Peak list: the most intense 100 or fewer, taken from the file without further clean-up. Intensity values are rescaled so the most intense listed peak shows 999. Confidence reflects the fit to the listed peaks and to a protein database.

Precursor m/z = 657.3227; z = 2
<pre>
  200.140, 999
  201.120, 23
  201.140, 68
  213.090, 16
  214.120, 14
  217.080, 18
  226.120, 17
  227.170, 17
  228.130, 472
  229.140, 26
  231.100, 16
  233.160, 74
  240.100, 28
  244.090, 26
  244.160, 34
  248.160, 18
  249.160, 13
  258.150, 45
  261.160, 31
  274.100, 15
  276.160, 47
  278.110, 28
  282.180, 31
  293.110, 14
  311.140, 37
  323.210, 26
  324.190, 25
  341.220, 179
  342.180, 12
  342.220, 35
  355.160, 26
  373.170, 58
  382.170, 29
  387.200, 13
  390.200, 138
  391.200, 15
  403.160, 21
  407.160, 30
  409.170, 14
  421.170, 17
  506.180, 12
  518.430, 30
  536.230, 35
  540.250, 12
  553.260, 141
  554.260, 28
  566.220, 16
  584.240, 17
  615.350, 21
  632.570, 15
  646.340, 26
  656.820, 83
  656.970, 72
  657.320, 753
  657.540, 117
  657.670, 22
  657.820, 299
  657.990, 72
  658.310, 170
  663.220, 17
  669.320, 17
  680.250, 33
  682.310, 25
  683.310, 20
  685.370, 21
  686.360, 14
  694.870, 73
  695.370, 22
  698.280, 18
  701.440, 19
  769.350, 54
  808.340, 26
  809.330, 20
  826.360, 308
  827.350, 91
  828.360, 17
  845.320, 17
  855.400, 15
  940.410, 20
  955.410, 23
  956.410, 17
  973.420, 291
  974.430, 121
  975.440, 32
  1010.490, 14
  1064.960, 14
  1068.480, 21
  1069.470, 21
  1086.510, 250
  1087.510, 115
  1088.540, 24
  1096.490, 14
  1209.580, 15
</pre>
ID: NILFGSEYNEK - firm
Calculated mass: 1312.6299 Da; Intensity explained: 72%; Bonds covered: 8 of 10
Assignments: 200.140 a2 | 228.130 b2 | 258.150 y2-H2O | 261.160 internal-LF | 276.160 y2 | 323.210 b3-H2O | 324.190 b3-NH3 | 341.220 b3 | 342.220 b3 isotope | 373.170 y3-NH3 | 390.200 y3 | 391.200 y3 isotope | 407.160 internal-EYN | 421.170 internal-FGSE | 536.230 y4-NH3 | 553.260 y4 | 554.260 y4 isotope | 657.320 precursor++ | 657.820 precursor++ isotope | 682.310 y5 | 683.310 y5 isotope | 769.350 y6 | 808.340 y7-H2O | 809.330 y7-NH3 | 826.360 y7 | 955.410 y8-H2O | 956.410 y8-H2O isotope | 973.420 y8 | 974.430 y8 isotope | 975.440 y8 2nd isotope | 1068.480 y9-H2O | 1069.470 y9-NH3 | 1086.510 y9 | 1087.510 y9 isotope

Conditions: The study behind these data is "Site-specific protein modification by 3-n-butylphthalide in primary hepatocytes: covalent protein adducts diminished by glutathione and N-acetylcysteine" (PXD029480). Biological source: Rattus norvegicus. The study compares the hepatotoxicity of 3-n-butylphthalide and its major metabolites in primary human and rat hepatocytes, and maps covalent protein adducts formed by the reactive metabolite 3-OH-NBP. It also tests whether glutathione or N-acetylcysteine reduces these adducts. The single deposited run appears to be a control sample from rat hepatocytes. Proteolytic enzyme: trypsin. The peptides were measured on Q Exactive HF-X.